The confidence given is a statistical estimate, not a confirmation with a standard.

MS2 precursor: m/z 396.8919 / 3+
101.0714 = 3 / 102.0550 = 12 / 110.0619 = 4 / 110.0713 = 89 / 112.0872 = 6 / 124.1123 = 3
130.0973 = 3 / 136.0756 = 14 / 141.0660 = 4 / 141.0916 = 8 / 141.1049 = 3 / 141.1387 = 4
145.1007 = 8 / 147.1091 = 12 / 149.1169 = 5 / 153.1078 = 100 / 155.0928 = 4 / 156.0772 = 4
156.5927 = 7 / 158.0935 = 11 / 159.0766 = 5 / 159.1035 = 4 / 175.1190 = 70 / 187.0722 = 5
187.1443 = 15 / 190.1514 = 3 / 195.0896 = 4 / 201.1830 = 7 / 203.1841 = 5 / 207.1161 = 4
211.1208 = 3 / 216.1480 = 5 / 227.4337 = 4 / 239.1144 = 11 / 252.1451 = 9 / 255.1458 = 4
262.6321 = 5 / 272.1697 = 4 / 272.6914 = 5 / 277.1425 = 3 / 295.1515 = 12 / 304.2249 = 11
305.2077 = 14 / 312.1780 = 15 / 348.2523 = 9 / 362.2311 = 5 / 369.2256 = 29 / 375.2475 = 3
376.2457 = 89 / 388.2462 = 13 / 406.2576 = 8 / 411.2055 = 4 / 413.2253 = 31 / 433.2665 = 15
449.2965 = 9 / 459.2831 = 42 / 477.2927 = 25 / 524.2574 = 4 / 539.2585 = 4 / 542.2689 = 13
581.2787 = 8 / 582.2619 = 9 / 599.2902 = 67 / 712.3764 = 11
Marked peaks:
175.1190,y1 +R
312.1780,y2 +H
156.5927,y2^2
413.2253,y3 +T
207.1161,y3^2
542.2689,y4 +E
599.2902,y5 +G
712.3764,y6 +L
376.2457,b1 +[iTRAQ8plex]-A
477.2927,b2 +T
158.0935,y1-NH3
295.1515,y2-NH3
524.2574,y4-H2O
262.6321,y4-H2O^2
581.2787,y5-H2O
582.2619,y5-NH3
459.2831,b2-H2O
348.2523,a1
159.0766,int GE-CO
187.0722,int GE
211.1208,int TH-CO
239.1144,int TH
102.0550,immonium E
110.0713,immonium H
112.0872,immonium R-NH3
Rank 1: [iTRAQ8plex]-ATLGETHR
Conf.: 99%
Competing matches: none found
Modified residues: an iTRAQ 8-plex tag on the N-terminus
Molecular formula: C43[13C]7H85N16[15N]O16
Theoretical neutral mass: 1187.6565 Da
Mass error: -2.2 ppm
Backbone bonds with an ion: 7 of 7
Protein match: Glucosylceramidase (GBA1, A0A8C2N4S9)
Location: 416-423
Precursor neutral mass: 1187.654 Da

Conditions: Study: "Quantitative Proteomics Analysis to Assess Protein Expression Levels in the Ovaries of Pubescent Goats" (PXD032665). Sample: Capra hircus. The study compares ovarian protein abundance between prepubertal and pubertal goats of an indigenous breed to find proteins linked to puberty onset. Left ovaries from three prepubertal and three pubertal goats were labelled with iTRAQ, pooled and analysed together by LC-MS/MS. The sample: strain: Anhui white goat; material: ovary; itraq mix: prepubertal and pubertal ovaries. The proteins were cleaved with trypsin. MS/MS acquired on Q Exactive HF.